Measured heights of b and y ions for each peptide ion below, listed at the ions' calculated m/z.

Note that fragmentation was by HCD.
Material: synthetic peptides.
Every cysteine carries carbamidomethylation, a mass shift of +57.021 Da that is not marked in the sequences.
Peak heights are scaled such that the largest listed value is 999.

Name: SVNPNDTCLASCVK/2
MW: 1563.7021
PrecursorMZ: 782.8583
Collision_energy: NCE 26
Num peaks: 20
147.113 39 y1+
187.108 147 b2+
246.181 16 y2+
301.151 163 b3+
406.212 39 y3+
493.244 116 y4+
564.281 73 y5+
584.260 19 y10++
632.787 999 y11++
677.365 52 y6+
689.808 653 y12++
837.396 68 y7+
888.352 10 b8+
938.443 95 y8+
1001.436 10 b9+
1053.470 101 y9+
1072.473 14 b10+
1167.513 75 y10+
1264.566 596 y11+
1378.609 70 y12+

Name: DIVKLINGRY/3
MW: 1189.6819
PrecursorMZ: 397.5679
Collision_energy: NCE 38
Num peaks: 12
182.081 63 y1+
198.106 4 y3++
229.118 154 b2+
328.187 40 b3+
338.182 29 y2+
395.204 999 y3+
432.259 4 y7++
456.282 12 b4+
509.247 16 y4+
569.366 79 b5+
622.331 16 y5+
735.415 34 y6+

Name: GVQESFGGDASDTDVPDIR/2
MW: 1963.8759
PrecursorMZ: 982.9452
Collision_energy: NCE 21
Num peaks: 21
175.119 60 y1+
285.156 60 b3+
288.203 135 y2+
414.198 87 b4+
500.283 999 y4+
599.351 59 y5+
648.299 57 b6+
705.320 67 b7+
815.426 60 y7+
877.369 97 b9+
904.900 154 y17++
930.453 64 y8+
948.406 72 b10+
1017.485 129 y9+
1088.522 95 y10+
1260.570 110 y12+
1317.592 311 y13+
1366.539 82 b14+
1464.660 132 y14+
1465.608 379 b15+
1551.692 100 y15+

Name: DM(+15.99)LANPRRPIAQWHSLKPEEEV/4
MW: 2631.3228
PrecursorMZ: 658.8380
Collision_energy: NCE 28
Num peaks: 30
118.086 785 y1+
247.129 63 y2+
263.070 125 b2+
376.171 73 y3+
485.748 107 b8++
534.272 155 y9++
534.274 155 b9++
568.291 369 b14+++
597.302 620 b15+++
602.267 327 y5+
626.335 102 b11++
634.997 142 b16+++
677.695 214 b17+++
690.364 340 b12++
691.373 74 y17+++
730.362 92 y6+
753.060 292 b19+++
753.066 292 y19+++
783.402 428 y13++
783.404 428 b13++
790.761 325 y20+++
796.074 558 b20+++
831.928 111 y14++
839.089 999 b21+++
839.773 869 y21+++
843.446 158 y7+
851.933 143 b14++
930.478 450 y8+
951.991 189 b16++
1016.039 93 b17++

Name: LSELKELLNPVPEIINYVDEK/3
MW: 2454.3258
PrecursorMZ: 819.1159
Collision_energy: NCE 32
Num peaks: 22
147.113 133 y1+
201.123 270 b2+
276.155 76 y2+
330.166 108 b3+
391.182 108 y3+
443.250 72 b4+
490.251 91 y4+
520.803 214 b9++
569.329 156 b10++
571.345 31 b5+
610.314 322 y10++
653.314 108 y5+
700.388 101 b6+
767.357 190 y6+
813.472 205 b7+
878.480 64 y15++
880.441 143 y7+
926.556 179 b8+
993.525 161 y8+
1040.599 615 b9+
1219.620 999 y10+
1236.720 65 b11+

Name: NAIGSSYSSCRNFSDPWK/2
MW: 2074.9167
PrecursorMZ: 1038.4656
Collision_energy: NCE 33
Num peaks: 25
147.113 136 y1+
186.087 439 b2+
299.171 250 b3+
333.192 256 y2+
356.193 40 b4+
430.245 999 y3+
545.272 52 y4+
632.304 58 y5+
779.372 34 y6+
860.873 37 y14++
889.384 73 y15++
945.926 110 y16++
965.413 24 b17++
981.444 33 y17++
1209.547 21 y9+
1296.579 40 y10+
1297.559 32 b12+
1383.611 89 y11+
1444.627 20 b13+
1531.659 30 b14+
1546.674 48 y12+
1633.706 39 y13+
1646.686 539 b15+
1720.738 23 y14+
1777.760 94 y15+

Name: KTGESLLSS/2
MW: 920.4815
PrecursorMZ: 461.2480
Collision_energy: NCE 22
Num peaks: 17
106.050 244 y1+
193.082 718 y2+
230.150 10 b2+
287.171 2 b3+
306.166 46 y3+
308.669 13 b6++
365.211 68 b7++
408.727 156 b8++
416.214 32 b4+
419.250 5 y4+
503.246 30 b5+
506.282 7 y5+
616.330 385 b6+
692.346 4 y7+
729.414 999 b7+
793.394 2 y8+
816.446 304 b8+

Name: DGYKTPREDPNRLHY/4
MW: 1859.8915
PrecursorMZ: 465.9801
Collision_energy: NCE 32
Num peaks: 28
173.056 75 b2+
182.081 598 y1+
319.140 116 y2+
336.119 14 b3+
351.688 13 y5++
400.214 999 y6++
409.711 48 b7++
432.224 21 y3+
432.886 28 y10+++
457.728 53 y7++
466.569 176 y11+++
474.233 213 b8++
477.232 131 b12+++
509.267 210 y12+++
514.927 68 b13+++
531.746 675 b9++
560.613 240 b14+++
563.622 81 y13+++
565.262 20 b5+
582.629 122 y14+++
588.325 24 y4+
648.826 158 y10++
699.350 201 y11++
702.368 75 y5+
715.345 24 b12++
763.397 77 y12++
799.421 97 y6+
947.458 19 b8+

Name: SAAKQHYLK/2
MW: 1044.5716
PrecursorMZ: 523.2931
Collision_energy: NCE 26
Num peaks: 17
147.113 999 y1+
159.076 229 b2+
230.114 64 b3+
260.197 293 y2+
393.698 326 b7++
408.740 112 y6++
423.260 319 y3+
444.259 657 y7++
450.240 412 b8++
479.777 104 y8++
560.319 92 y4+
623.326 333 b6+
688.378 377 y5+
786.389 317 b7+
816.473 141 y6+
887.510 138 y7+
899.473 447 b8+